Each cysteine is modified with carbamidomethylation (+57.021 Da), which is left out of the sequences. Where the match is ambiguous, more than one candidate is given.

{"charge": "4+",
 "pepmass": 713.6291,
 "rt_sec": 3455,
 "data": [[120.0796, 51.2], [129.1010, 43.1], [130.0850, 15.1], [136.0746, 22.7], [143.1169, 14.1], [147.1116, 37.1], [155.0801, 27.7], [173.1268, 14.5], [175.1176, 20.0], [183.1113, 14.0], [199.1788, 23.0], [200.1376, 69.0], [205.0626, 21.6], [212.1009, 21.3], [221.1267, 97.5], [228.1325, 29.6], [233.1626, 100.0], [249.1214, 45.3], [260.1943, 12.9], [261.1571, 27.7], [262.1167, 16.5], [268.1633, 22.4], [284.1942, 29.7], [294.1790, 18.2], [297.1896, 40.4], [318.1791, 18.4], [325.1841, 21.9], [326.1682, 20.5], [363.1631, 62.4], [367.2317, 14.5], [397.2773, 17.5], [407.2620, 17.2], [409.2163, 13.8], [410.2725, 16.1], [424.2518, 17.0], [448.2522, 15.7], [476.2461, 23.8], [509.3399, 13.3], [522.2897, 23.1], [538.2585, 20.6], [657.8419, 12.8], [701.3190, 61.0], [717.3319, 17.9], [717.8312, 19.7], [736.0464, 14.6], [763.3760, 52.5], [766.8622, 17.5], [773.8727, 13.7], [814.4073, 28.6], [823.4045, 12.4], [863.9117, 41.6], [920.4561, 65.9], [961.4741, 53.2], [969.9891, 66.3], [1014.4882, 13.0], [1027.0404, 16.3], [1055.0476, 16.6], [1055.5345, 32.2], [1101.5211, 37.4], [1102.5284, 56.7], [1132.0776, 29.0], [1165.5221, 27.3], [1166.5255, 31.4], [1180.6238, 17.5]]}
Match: TFNIIGPGIVLSNPDRPCHQIDLFK [very strong, 99%]
Monoisotopic mass: 2850.4851 Da
Error: +0.8 ppm
Matched intensity: 47%
Cleavages seen: 14 of 24
From protein: Glycine amidinotransferase, mitochondrial (GATM, P50440)
Protein positions: 307-331
Residues the ladder does not order: T1-F2, G8-I9, S12-N13, P14-I21
Ion assignments: 221.1267 [a2]; 969.9891 [y16++]; 920.4561 [y15++]; 363.1631 [b3]; 961.4741 [y16-NH3++]; 763.3760 [y12++]; 120.0796 [imm. F]; 249.1214 [b2]; 129.1010 [y1-H2O]; 863.9117 [y14++]; 147.1116 [y1]; 284.1942 [internal IIG]; 1132.0776 [y20++]; 476.2461 [b4]; 522.2897 [y4]; 268.1633 [internal IGP]; 325.1841 [internal IGPG]; 212.1009 [internal GPG]; 294.1790 [y2]; 407.2620 [y3]; 1055.0476 [y18++]; 448.2522 [a4]; 130.0850 [y1-NH3]; 736.0464 [y19+++]; 367.2317 [internal PGIV]

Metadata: The sample was obtained from Homo sapiens. Recorded for this sample: clinical group: histologically normal; time: fetal; material: liver; extract: basic reversed-phase peptide fractionation; method: basic reversed-phase fractionation, LTQ Orbitrap Elite; fraction: 03. Fragmentation method: HCD.